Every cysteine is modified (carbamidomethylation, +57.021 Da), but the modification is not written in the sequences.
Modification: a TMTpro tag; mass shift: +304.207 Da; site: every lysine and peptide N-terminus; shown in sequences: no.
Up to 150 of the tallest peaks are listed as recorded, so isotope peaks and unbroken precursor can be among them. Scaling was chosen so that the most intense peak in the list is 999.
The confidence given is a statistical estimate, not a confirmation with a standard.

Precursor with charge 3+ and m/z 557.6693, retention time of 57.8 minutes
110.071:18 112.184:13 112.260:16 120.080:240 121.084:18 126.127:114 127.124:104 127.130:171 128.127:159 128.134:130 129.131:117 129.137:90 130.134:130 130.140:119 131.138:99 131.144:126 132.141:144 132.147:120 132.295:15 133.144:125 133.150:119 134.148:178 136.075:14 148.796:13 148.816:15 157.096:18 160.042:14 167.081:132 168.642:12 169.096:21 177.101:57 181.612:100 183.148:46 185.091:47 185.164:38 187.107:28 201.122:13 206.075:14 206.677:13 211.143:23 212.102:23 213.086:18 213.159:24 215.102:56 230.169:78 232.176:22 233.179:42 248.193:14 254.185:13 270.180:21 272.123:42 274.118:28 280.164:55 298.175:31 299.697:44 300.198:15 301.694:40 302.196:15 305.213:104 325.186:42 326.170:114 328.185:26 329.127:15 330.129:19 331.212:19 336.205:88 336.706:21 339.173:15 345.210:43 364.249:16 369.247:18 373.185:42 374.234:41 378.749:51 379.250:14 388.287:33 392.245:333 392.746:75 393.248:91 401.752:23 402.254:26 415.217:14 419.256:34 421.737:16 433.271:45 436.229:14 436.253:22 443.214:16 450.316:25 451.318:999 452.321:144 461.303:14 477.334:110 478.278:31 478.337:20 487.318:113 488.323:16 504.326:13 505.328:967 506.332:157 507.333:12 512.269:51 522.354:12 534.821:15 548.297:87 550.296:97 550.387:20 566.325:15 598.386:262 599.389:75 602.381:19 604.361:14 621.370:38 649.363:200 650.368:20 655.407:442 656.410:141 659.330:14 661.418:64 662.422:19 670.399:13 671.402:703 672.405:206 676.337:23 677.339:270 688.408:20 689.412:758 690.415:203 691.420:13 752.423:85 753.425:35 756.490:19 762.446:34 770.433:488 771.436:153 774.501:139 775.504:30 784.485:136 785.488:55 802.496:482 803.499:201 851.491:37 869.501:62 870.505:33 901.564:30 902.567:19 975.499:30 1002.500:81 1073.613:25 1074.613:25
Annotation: 451.318 -> y1+, 505.328 -> b2+, 689.412 -> b4+, 671.402 -> b4-H2O+, 770.433 -> y4+, 802.496 -> b5+, 655.407 -> y3+, 392.245 -> b1+, 598.386 -> y2+, 120.080 -> imm(F), 672.405 -> b4-H2O+ iso1, 690.415 -> b4+ iso1, 803.499 -> b5+ iso1, 134.148 -> reporter ion, 127.130 -> reporter ion, 128.127 -> reporter ion, 506.332 -> b2+ iso1, 771.436 -> y4+ iso1, 452.321 -> y1+ iso1, 132.141 -> reporter ion, 656.410 -> y3+ iso1, 774.501 -> a5+, 784.485 -> b5-H2O+, 167.081 -> int(PS-H2O), 130.134 -> reporter ion, 128.134 -> reporter ion, 131.144 -> reporter ion, 133.144 -> reporter ion, 132.147 -> reporter ion, 133.150 -> reporter ion, 130.140 -> reporter ion, 129.131 -> reporter ion, 126.127 -> reporter ion, 487.318 -> b2-H2O+, 477.334 -> a2+, 305.213 -> whole tag, 127.124 -> reporter ion, 131.138 -> reporter ion, 393.248 -> b1+ iso1, 129.137 -> reporter ion, 752.423 -> y4-H2O+, 599.389 -> y2+ iso1, 661.418 -> a4+, 869.501 -> y5+, 215.102 -> int(VD), 280.164 -> int(IPS-H2O), 785.488 -> b5-H2O+ iso1, 512.269 -> int(PSLVD), 185.091 -> int(PS), 183.148 -> int(IP-CO), 299.697 -> y2++, 272.123 -> int(VDG), 185.164 -> int(LV-CO), 851.491 -> y5-H2O+, 753.425 -> y4-H2O+ iso1, 870.505 -> y5+ iso1, 298.175 -> int(IPS), 775.504 -> a5+ iso1, 901.564 -> b6+, 187.107 -> int(VD-CO), 328.185 -> int(LVD), 1073.613 -> b8+, 1074.613 -> b8+ iso1, 213.159 -> int(LV), 211.143 -> int(IP), 478.337 -> a2+ iso1, 662.422 -> a4+ iso1, 902.567 -> b6+ iso1, 602.381 -> b3+, 157.096 -> int(PS-CO), 121.084 -> imm(F) iso1, 364.249 -> a1+, 488.323 -> b2-H2O+ iso1, 300.198 -> y2++ iso1, 415.217 -> int(SLVD), 691.420 -> b4+ iso2, 201.122 -> int(SL), 507.333 -> b2+ iso2
Likeliest peptide: SIPSLVDGFK
P(correct): 99%
Molecular formula: C65[13C]14H129N13[15N]4O21
Theoretical neutral mass: 1669.9900 Da
Mass error: -2.4 ppm
Share of listed intensity explained: 81%
Bond coverage: 9 of 9
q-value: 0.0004
Taxon: Homo sapiens
Measured neutral mass: 1669.986 Da
Stretches of unproven order: none

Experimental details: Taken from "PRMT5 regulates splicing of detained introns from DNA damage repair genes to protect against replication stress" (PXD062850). Organism(s): Homo sapiens. The proteins underwent trypsin digestion. Spectra from Orbitrap Eclipse, fragmentation method HCD.